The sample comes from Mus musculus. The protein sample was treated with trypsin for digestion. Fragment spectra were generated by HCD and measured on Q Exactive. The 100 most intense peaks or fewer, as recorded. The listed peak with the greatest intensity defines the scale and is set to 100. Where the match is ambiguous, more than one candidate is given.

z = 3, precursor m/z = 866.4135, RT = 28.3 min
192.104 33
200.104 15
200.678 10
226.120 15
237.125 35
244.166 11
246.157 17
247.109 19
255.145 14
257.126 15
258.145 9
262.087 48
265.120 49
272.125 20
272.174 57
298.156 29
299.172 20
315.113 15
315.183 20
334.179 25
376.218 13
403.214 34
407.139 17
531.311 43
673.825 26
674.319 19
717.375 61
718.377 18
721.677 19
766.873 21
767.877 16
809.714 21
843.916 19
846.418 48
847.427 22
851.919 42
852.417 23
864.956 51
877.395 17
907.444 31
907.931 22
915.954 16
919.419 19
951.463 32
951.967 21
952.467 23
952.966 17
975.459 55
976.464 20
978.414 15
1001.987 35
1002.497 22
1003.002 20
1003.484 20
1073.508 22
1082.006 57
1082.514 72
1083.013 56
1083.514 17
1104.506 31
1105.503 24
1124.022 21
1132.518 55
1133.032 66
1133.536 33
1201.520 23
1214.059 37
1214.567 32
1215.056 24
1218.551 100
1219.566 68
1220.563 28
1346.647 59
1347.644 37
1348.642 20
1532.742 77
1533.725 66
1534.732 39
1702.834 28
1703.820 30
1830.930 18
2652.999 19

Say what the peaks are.
y10 = 1218.55 | y12 = 1532.74 | y18^2 13C = 1082.51 | y6 = 717.38 | y11 = 1346.65 | y18^2 = 1082.01 | y2 = 272.17 | y18^2 13C2 = 1083.01 | y8 = 975.46 | y19^2 = 1132.52 | int(YT) = 265.12 | y7 = 846.42 | int(TC[Carbamidomethyl]) = 262.09 | y4 = 531.31 | y14^2 = 851.92 | y11 13C = 1347.64 | y20^2 = 1214.06 | int(YT-CO) = 237.13 | y17^2 = 1001.99 | y3 = 403.21 | y20^2 13C = 1214.57 | y16^2 = 951.46 | y15-NH3^2 = 907.44 | y9 = 1104.51 | y14 = 1702.83 | y11^2 = 673.83 | b3 = 334.18 | y9 13C = 1105.50 | y14^2 13C = 852.42 | y16^2 13C2 = 952.47 | y10-NH3 = 1201.52 | y18-NH3^2 = 1073.51 | y17^2 13C = 1002.50 | y7 13C = 847.43 | y19-NH3^2 = 1124.02 | y12^2 = 766.87 | y20^3 = 809.71 | y16^2 13C = 951.97 | int(WK) = 315.18 | y11 13C2 = 1348.64 | y8 13C = 976.46 | y17^2 13C2 = 1003.00 | int(QGI) = 299.17 | int(YT-H2O) = 247.11 | y6 13C = 718.38 | y16^2 13C3 = 952.97 | b8-H2O = 877.40 | y18^2 13C3 = 1083.51 | y15^2 = 915.95 | int(AQG) = 257.13 | int(AQ) = 200.10 | y2-NH3 = 255.15 | int(EK) = 258.15

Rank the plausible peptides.
GIYTC[Carbamidomethyl]TAQGIWKNEEEGEKMPR
Conf.: 99%